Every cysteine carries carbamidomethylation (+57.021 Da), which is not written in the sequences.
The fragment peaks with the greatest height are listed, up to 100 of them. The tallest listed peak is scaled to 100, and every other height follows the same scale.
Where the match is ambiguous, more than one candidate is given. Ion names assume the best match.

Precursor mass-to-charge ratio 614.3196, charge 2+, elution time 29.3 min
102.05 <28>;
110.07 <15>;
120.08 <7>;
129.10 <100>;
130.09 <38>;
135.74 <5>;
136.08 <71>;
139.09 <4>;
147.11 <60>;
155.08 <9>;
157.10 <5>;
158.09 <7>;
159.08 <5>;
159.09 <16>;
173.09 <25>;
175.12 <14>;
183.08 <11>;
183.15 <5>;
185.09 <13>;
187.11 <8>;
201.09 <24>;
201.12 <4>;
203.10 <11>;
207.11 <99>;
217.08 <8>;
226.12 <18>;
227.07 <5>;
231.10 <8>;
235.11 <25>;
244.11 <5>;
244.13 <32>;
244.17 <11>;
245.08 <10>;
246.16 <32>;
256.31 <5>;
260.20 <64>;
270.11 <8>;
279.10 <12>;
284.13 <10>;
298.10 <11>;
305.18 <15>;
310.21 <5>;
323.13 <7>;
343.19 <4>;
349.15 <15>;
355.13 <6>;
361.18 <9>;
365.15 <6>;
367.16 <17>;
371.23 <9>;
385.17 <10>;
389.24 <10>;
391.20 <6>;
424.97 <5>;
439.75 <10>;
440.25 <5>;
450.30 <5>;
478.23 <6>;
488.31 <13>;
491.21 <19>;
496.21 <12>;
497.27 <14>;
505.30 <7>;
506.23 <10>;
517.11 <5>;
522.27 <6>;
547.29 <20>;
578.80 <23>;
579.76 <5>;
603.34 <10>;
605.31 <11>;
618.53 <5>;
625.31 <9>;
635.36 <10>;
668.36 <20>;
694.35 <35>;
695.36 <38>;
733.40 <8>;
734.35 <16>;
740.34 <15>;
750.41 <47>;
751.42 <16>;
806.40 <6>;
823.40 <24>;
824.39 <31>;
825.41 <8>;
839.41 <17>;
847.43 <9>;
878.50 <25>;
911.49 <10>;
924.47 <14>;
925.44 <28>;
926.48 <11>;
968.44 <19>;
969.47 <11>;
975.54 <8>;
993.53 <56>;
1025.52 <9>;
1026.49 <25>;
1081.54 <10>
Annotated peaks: imm. E (102.05), imm. F (120.08), y1-H2O (129.10), y1-NH3 (130.09), imm. Y (136.08), y1 (147.11), a2 (207.11), b2 (235.11), y2 (260.20), y3-H2O (371.23), y3 (389.24), int. DKF (391.20), y7^2+ (439.75), b4 (478.23), y4 (488.31), y8^2+ (497.27), int. DKFD (506.23), y9^2+ (578.80), y5 (603.34), parent-H2O^2+ (605.31), b5 (625.31), b6 (740.34), y6 (750.41), y7 (878.50), b8 (968.44), y8 (993.53)
Putative peptide: AYDKFDVEIK
Confidence: secure, 99%
Molecular formula: C57H86N12O18
Calculated monoisotopic mass: 1226.6183 Da
Matched intensity: 46%
Protein: Intermembrane lipid transfer protein VPS13C (VPS13C, Q709C8)
Position in protein: 745-754
Protein's organism: Homo sapiens
Measured neutral mass: 1226.625 Da

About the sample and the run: Material from Homo sapiens was analysed. Proteins were subjected to digestion with trypsin. Ion dissociation was performed by HCD.